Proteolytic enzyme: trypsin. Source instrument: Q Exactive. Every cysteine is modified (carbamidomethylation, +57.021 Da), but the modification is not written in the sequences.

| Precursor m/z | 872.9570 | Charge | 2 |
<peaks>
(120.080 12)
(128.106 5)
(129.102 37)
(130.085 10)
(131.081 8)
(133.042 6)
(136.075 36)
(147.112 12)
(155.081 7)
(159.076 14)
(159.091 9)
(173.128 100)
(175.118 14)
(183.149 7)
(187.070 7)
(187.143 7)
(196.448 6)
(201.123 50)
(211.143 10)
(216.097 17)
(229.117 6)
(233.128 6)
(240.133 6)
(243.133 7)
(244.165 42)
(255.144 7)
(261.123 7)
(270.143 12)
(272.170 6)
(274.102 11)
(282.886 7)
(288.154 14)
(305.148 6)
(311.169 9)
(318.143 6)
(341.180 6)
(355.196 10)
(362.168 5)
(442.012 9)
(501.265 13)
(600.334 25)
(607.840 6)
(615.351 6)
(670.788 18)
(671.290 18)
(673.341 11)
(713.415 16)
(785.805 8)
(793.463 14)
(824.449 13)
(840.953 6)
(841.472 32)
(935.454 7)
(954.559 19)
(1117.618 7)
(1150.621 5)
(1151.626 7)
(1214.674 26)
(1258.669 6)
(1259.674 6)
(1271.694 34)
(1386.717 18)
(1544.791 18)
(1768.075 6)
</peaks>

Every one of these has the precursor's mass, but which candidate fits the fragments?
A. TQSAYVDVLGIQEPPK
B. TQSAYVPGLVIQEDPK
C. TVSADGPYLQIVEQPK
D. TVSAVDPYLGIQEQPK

C. Matching b and y ions: 2 for A, 3 for B, 15 for C and 7 for D.

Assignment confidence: confident
Fragment matches: 129.10: y1-H2O, 130.09: y1-NH3, 131.08: int(SA-CO), 136.08: imm(Y), 147.11: y1, 155.08: int(GP), 159.08: int(SA), 173.13: a2, 187.07: int(AD), 201.12: b2, 229.12: int(VE), 233.13: int(PY-CO), 244.17: y2, 261.12: int(PY), 270.14: b3-H2O, 274.10: int(SAD), 288.15: b3, 318.14: int(GPY), 341.18: b4-H2O, 355.20: y3-NH3, 501.27: y4, 600.33: y5, 607.84: y10^2, 615.35: int(PYLQI), 713.42: y6, 824.45: y7-NH3, 841.47: y7, 954.56: y8, 1117.62: y9, 1214.67: y10, 1271.69: y11, 1386.72: y12, 1544.79: y14